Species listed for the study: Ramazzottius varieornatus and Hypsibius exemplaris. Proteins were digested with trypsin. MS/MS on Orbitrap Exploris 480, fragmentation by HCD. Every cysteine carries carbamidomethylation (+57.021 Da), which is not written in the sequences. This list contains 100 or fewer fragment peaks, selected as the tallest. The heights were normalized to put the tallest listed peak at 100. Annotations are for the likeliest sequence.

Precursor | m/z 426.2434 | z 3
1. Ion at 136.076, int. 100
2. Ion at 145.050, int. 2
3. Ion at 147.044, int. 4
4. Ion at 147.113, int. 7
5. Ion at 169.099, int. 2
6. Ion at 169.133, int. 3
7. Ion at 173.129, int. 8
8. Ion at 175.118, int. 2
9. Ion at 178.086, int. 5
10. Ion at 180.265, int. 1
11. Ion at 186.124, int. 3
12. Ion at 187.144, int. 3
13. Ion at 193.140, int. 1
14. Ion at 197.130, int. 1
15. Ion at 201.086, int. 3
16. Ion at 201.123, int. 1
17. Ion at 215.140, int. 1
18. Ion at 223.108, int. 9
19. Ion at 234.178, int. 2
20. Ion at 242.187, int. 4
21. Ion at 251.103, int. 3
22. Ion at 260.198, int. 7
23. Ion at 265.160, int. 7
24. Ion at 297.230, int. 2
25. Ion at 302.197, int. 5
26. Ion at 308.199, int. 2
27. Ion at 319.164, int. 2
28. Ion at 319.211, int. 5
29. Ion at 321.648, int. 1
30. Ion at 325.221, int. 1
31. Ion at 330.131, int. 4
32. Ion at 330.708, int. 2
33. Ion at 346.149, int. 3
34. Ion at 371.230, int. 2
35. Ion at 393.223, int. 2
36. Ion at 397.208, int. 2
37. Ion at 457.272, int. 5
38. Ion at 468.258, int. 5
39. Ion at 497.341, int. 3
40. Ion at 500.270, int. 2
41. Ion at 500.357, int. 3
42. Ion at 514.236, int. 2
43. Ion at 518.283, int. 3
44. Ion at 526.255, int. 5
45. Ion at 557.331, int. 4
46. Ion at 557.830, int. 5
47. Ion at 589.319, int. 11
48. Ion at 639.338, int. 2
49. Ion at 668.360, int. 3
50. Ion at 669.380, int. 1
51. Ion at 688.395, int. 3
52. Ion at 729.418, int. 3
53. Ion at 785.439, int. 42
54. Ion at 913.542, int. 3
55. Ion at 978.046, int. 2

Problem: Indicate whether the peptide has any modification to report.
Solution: Modifications to report: none.

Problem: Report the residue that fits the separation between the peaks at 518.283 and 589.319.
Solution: Subtraction gives 71.036, which matches the residue mass of alanine (A) (71.037).

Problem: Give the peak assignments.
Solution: 147.113: y1 +K, 260.198: y2 +L, 518.283: y4 +EE, 589.319: y5 +A, 785.439: y7 +PV, 393.223: y7^2+, 913.542: y8 +K, 457.272: y8^2+, 557.331: y10^2+ +SL, 251.103: b2 +YS, 688.395: b6, 242.187: y2-18, 371.230: y3-18, 500.270: y4-18, 223.108: a2, 169.133: internal PV-28, 173.129: internal SL-28, 197.130: internal PV, 201.086: internal AE, 201.123: internal SL, 325.221: internal KPV, 330.131: internal AEE, 397.208: internal PVAE, 639.338: internal PVAEEL, 136.076: immonium Y, 557.830: y10^2+ 13C

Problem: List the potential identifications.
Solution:
1) YSLKPVAEELK (confidence 0.99)

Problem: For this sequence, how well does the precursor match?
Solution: Using the theoretical m/z of 426.2431, one obtains an error of +0.7 ppm.